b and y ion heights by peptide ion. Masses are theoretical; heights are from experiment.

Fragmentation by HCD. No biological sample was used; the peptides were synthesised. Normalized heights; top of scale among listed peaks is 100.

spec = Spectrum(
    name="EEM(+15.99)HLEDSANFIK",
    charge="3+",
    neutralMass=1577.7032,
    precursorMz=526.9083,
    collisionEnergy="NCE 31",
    MZ=[147.11,794.40,521.31,260.20,923.45,592.35,679.38,462.23,725.34,407.27,587.30,494.19,261.16,393.16,296.68,1036.53,900.34,1173.59,204.14,660.82],
    I=[100,57,54,32,31,28,21,19,17,12,10,10,9,6,5,4,4,3,2,1],
    annotation=["y1","y7","y4","y2","y8","y5","y6","y8^2","y12^2","y3","y10^2","b8^2","y4^2","b6^2","y5^2","y9","b7","y10","y3^2","y11^2"]
)

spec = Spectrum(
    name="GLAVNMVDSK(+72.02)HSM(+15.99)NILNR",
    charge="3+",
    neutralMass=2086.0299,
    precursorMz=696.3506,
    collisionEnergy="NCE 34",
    MZ=[242.15,171.11,175.12,751.38,1000.50,863.44,402.25,816.90,701.84,629.37,500.75,873.92,289.16,923.45,1402.67,644.33,600.81,341.22,515.33,958.97],
    I=[100,93,66,36,26,25,25,24,18,17,15,15,13,13,12,8,7,6,6,6],
    annotation=["b3","b2","y1","y12^2","y8","y7","y3","y13^2","y11^2","y5","y8^2","y14^2","y2","y15^2","y11","y10^2","y9^2","b4","y4","y16^2"]
)

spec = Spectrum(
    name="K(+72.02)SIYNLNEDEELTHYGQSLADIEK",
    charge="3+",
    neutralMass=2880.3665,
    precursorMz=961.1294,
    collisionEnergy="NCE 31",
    MZ=[960.50,401.24,288.16,147.11,1159.54,1241.07,504.27,1045.98,276.16,1260.62,1123.56,389.24,575.30,1361.67,791.43,866.92,201.12,1341.13,678.35,564.30,1102.52,988.96,1297.62,737.88,775.42,802.40,1474.75,562.29,630.81,688.39,1976.91,1603.80,453.24,924.44,1847.87,760.86,989.96,1978.90],
    I=[100,77,69,48,39,37,34,34,33,24,24,23,17,16,16,15,14,14,13,12,11,11,9,9,9,7,6,5,5,4,4,3,2,2,2,2,1,1],
    annotation=["y9","b3","b2","y1","y20^2","y21^2","y4","y18^2","y2","y11","y10","y3","y5","y12","b6","y15^2","b3^2","y23^2","b5","b4","y19^2","y17^2","y22^2","y13^2","y7","y14^2","y13","y10^2","y11^2","y6","y17","y14","b7^2","y16^2","y16","b12^2","b16^2","b16"]
)